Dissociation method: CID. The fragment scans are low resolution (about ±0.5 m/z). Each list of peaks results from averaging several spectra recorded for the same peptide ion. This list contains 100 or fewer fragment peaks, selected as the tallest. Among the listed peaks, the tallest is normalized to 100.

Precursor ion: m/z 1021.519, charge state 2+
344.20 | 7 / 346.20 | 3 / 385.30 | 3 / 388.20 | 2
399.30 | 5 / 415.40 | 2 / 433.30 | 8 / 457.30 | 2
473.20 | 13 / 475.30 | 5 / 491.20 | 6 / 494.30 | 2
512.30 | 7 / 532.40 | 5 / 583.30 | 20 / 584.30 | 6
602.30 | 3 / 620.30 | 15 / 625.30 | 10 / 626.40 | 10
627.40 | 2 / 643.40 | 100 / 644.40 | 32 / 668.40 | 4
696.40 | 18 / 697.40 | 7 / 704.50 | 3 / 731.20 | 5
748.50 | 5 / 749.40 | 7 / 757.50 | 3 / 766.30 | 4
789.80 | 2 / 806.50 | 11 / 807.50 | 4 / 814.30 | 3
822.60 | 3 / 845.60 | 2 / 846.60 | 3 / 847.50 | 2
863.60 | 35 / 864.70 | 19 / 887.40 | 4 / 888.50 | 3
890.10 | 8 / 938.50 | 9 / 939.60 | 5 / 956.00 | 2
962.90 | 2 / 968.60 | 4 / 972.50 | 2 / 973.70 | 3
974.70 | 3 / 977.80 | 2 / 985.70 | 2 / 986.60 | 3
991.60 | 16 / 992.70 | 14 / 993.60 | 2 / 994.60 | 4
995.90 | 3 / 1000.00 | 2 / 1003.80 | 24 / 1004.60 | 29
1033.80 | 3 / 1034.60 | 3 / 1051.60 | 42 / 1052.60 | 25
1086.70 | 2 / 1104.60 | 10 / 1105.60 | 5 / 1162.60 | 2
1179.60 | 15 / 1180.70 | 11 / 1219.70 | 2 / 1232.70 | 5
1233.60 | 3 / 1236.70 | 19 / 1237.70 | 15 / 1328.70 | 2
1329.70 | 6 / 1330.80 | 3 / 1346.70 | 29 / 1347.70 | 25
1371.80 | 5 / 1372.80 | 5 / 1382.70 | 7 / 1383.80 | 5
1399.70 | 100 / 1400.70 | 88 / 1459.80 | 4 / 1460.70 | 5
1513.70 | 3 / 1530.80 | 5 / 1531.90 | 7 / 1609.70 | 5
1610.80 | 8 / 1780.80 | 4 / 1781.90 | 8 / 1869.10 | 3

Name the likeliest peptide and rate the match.
Q(pyro)SAEIAINQLQGYPLGNSR
Estimated confidence: 99%

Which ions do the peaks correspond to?
433.30 y4 | 643.40 y6 | 806.50 y7 | 863.60 y8 | 991.60 y9 | 1104.60 y10 | 1232.70 y11 | 1346.70 y12 | 1459.80 y13 | 1530.80 y14 | 822.60 y15++ | 399.30 b4 | 512.30 b5 | 583.30 b6 | 696.40 b7 | 938.50 b9 | 1051.60 b10 | 1179.60 b11 | 1236.70 b12 | 1399.70 b13 | 1780.80 b17 | 625.30 y6-H2O | 1086.70 y10-H2O | 1328.70 y12-H2O | 1329.70 y12-NH3 | 494.30 b5-H2O | 1162.60 b11-NH3 | 1219.70 b12-NH3 | 1382.70 b13-NH3 | 668.40 a7 | 584.30 b6 M+1 | 644.40 y6 M+1 | 697.40 b7 M+1 | 807.50 y7 M+1 | 864.70 y8 M+1 | 939.60 b9 M+1 | 1052.60 b10 M+1 | 1105.60 y10 M+1 | 1180.70 b11 M+1 | 1233.60 y11 M+1 | 1237.70 b12 M+1 | 1330.80 y12-NH3 M+1 | 1347.70 y12 M+1 | 1383.80 b13-NH3 M+1 | 1400.70 b13 M+1 | 1460.70 y13 M+1

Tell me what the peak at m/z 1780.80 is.
m/z 1780.80 is due to b17, that is, the first 17 residues (QSAEIAINQLQGYPLGN), charge 1+.

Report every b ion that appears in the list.
b4, b5, b6, b7, b9, b10, b11, b12, b13 and b17.

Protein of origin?
Uncharacterized RNA-binding protein C23E6.01c (SPBC23E6.01c, O60176), residues 349 to 367.

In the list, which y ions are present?
y4, y6, y7, y8, y9, y10, y11, y12, y13, y14 and y15.